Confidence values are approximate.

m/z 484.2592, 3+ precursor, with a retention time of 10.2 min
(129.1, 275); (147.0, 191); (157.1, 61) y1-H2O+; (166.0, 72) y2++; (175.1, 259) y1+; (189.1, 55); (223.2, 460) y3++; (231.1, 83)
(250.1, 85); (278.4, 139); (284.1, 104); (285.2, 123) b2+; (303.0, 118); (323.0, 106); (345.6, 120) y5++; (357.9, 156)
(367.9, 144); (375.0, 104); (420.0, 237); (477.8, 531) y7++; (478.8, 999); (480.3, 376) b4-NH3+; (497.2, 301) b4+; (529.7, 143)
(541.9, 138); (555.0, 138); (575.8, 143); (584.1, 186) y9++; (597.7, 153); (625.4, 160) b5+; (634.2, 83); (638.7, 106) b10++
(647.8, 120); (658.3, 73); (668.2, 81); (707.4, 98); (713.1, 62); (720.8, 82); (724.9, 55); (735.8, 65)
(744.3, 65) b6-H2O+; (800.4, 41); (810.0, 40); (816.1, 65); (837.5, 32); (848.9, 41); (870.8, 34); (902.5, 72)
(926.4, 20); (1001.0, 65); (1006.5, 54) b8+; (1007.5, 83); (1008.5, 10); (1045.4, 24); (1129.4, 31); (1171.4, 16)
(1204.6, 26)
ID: KRPDKHEDNRR, probability 99%
Chemical formula: C58H99N25O19 | Explained intensity: 37% | Bond coverage: 7 of 10 | From protein: LIM domain only 7 (Lmo7, A0AAQ4VMW3) | Residues: 279-289 | Measured neutral mass: 1449.756 Da

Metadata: The specimen is from Mus musculus. Sample details: strain: TX1072 female embryonic stem cell line or derived clone; material: embryonic stem cell nuclear extract; extract: anti-FLAG immunoprecipitation, on-bead digest. The digest was prepared with trypsin. Mass spectrometer: Orbitrap Fusion. Fragmentation method: HCD. Fragment m/z values are accurate only to about 0.5.